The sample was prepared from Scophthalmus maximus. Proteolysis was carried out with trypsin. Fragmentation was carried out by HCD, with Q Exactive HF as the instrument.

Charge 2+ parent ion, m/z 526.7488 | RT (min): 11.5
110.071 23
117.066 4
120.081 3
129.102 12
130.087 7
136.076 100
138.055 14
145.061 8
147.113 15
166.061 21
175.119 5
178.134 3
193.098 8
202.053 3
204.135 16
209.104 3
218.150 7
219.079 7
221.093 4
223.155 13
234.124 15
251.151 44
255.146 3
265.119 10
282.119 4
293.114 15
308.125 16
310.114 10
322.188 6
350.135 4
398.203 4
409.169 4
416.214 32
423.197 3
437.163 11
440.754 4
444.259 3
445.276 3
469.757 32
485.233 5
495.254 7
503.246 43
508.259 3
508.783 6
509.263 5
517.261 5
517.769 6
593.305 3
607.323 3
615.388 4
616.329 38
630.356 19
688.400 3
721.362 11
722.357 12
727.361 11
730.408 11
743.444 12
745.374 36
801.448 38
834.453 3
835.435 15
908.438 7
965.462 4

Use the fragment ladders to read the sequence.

Given a precursor m/z of 526.7488 and a charge of 2+, the neutral mass equals 1051.483 Da.

Start at 19.018 (water plus a proton) and follow the y series from the C-terminus:
y1 147.113: +128.095 = K
y2 204.135: +57.022 = G
y4 416.214: +212.079 = possibly D + P (order not shown)
y5 503.246: +87.032 = S
y6 616.329: +113.083 = L/I
y7 745.374: +129.045 = E
y8 908.438: +163.064 = Y
y9 965.462: +57.024 = G
Last y ion to MH+: 87.03 = S

The b ions, taken from the N-terminus, build up from a proton (1.007):
b2 145.061: +144.054 = possibly G + S (order not shown)
b3 308.125: +163.064 = Y
b4 437.163: +129.038 = E

Combined: SGYELS[212.079 Da]GK. These steps give only the mass of each gap. Leu and Ile weigh the same, so both are written L.

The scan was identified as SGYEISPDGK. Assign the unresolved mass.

The gap of 212.079 is PD, calculated 212.080.
Peptide mass: 1051.482 Da (calculated).

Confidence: very strong, 99%
What each peak is:
* 117.07 = a2
* 129.10 = y1-H2O
* 130.09 = y1-NH3
* 136.08 = imm(Y)
* 145.06 = b2
* 147.11 = y1
* 193.10 = int. GY-CO
* 204.14 = y2
* 221.09 = int. GY
* 265.12 = int. YE-CO
* 293.11 = int. YE
* 308.13 = b3
* 350.14 = int. GYE
* 398.20 = y4-H2O
* 409.17 = a4
* 416.21 = y4
* 437.16 = b4
* 485.23 = y5-H2O
* 503.25 = y5
* 616.33 = y6
* 727.36 = y7-H2O
* 745.37 = y7
* 908.44 = y8
* 965.46 = y9
Probable second peptide in the scan: LHADAVNLAK/2 at m/z 526.30, with y2 218.15, b2 251.15, b3 322.19, y4 445.28, b6 607.32, b7 721.36, y7 730.41, y8 801.45, b8 834.45